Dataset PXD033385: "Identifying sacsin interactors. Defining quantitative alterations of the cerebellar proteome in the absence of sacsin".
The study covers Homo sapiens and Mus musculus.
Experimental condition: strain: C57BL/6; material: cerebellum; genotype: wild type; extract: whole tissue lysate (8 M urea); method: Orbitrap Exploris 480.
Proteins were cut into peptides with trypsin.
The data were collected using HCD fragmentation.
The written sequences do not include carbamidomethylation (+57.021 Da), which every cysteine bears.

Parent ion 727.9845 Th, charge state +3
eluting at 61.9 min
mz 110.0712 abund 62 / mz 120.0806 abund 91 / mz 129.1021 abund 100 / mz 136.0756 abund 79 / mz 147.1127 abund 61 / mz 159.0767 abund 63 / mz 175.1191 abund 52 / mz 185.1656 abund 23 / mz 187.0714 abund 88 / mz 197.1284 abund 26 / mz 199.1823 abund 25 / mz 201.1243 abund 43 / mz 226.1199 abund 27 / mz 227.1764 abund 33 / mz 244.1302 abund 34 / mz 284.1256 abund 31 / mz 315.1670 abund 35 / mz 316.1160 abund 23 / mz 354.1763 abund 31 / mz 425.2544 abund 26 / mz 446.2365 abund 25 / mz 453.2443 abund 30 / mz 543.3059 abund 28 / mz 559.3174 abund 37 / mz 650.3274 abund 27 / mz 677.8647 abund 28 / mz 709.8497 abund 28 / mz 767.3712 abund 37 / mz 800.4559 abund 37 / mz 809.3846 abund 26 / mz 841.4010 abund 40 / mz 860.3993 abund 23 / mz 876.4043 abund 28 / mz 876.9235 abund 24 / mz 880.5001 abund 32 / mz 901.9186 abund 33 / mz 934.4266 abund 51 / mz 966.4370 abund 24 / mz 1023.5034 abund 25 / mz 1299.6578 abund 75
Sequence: DAEDAM[+15.9949]DAM[+15.9949]DGAVLDGRELR - 0.90
Modified residues: oxidation on M6 and oxidation on M9
Chemical formula: C85H140N26O37S2
Error: +0.1 ppm
Share of listed intensity explained: 22%
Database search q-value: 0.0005
Precursor neutral mass: 2180.932 Da
Order not fixed by the main ion series: D1-A2, A5-M6, A8-D10, G11-L19
Peaks accounted for: 159.08 a2 | 175.12 y1 | 187.07 b2 | 316.12 b3 | 543.31 y10++ | 709.85 y13++ | 767.37 y14++ | 876.40 y16++